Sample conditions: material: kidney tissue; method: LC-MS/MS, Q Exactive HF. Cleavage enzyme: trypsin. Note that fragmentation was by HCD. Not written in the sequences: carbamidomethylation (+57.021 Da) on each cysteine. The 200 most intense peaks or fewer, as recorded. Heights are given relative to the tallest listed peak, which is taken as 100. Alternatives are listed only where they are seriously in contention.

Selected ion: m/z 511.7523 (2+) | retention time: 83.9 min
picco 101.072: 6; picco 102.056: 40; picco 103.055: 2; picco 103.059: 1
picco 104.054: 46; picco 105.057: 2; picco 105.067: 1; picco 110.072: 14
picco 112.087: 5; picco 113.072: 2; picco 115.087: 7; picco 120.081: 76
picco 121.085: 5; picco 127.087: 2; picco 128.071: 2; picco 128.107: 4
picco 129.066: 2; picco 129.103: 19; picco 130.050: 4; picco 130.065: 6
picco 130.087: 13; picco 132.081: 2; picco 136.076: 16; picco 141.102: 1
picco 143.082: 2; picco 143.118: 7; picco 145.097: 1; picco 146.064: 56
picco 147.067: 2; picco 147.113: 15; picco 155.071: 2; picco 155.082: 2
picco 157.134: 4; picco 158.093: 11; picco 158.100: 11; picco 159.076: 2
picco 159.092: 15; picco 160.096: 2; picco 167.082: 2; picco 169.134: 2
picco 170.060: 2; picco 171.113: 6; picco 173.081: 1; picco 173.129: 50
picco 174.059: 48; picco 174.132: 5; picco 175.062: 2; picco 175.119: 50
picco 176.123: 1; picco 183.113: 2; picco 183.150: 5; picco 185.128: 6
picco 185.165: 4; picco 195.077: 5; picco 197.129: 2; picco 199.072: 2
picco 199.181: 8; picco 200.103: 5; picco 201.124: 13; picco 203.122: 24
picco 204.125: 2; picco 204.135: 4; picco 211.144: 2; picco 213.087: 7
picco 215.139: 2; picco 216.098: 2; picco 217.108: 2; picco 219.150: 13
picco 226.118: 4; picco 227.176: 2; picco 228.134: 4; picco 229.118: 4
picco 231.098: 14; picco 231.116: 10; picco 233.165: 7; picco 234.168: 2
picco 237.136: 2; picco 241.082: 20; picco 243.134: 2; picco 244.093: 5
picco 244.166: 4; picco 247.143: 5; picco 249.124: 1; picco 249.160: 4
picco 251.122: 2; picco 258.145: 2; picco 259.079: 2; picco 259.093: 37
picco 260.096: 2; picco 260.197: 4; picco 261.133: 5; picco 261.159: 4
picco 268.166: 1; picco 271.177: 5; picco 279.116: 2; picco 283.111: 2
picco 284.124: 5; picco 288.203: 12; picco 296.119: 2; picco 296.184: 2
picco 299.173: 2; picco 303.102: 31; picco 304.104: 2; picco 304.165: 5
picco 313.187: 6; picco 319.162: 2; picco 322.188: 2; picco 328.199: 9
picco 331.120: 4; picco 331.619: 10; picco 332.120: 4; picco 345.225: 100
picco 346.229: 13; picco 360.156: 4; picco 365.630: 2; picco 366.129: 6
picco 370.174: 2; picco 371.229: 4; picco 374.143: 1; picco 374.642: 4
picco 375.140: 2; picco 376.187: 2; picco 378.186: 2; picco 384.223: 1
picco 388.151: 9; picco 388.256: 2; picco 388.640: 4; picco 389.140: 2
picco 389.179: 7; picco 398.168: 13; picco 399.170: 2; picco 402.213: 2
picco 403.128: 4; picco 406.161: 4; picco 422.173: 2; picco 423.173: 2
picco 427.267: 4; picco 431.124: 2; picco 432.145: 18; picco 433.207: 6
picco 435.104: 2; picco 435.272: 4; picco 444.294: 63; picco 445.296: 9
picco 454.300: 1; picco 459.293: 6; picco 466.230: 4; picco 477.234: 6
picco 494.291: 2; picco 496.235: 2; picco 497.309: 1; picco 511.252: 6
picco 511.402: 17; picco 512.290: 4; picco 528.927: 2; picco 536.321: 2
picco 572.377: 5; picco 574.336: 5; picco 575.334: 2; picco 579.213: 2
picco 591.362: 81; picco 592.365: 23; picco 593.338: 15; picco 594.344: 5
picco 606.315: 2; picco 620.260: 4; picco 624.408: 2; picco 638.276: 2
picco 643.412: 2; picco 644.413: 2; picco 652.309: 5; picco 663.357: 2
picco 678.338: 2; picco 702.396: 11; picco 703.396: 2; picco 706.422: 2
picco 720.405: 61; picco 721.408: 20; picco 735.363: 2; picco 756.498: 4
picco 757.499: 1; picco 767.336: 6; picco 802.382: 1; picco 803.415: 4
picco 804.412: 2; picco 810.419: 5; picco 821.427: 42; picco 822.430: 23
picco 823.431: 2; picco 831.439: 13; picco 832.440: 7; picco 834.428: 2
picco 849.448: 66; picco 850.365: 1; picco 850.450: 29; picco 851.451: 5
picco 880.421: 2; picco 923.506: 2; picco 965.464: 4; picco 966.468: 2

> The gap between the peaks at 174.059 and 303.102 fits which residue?
Gap of 129.043 observed, consistent with residue mass 129.043 for glutamate (E).

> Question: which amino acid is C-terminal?
R, that is, arginine.

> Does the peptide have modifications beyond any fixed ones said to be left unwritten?
Yes; acetylation on the N-terminus.

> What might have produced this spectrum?
- (ac)-MEEFVGLR: 99%

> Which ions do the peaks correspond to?
m/z 345.23: y3
m/z 591.36: y5
m/z 120.08: imm. F
m/z 849.45: y7
m/z 444.29: y4
m/z 720.41: y6
m/z 146.06: a1
m/z 175.12: y1
m/z 174.06: b1
m/z 104.05: imm. M
m/z 102.06: imm. E
m/z 259.09: int(EE)
m/z 303.10: b2
m/z 850.45: y7 isotope
m/z 592.37: y5 isotope
m/z 241.08: int(EE-H2O)
m/z 721.41: y6 isotope
m/z 432.15: b3
m/z 231.10: int(EE-CO)
m/z 831.44: y7-H2O
m/z 346.23: y3 isotope
m/z 219.15: int(FV-CO)
m/z 288.20: y2
m/z 158.09: y1-NH3
m/z 702.40: y6-H2O
m/z 388.15: int(EEF-H2O)
m/z 445.30: y4 isotope
m/z 328.20: y3-NH3
m/z 143.12: int(GL-CO)
m/z 832.44: y7-H2O isotope
m/z 433.21: int(EFVG)
m/z 171.11: int(GL)
m/z 304.17: int(FVG)
m/z 121.09: imm. F isotope
m/z 851.45: y7 2nd isotope
m/z 247.14: int(FV)
m/z 574.34: y5-NH3
m/z 112.09: imm. R-NH3
m/z 271.18: y2-NH3
m/z 427.27: y4-NH3
m/z 406.16: int(EEF)
m/z 579.21: b4
m/z 296.18: y5++
m/z 703.40: y6-H2O isotope
m/z 105.06: imm. M isotope
m/z 260.10: int(EE) isotope
m/z 304.10: b2 isotope
m/z 147.07: a1 isotope
m/z 575.33: y5-NH3 isotope
m/z 175.06: b1 isotope
m/z 376.19: int(EFV)
m/z 103.06: imm. E isotope
m/z 176.12: y1 isotope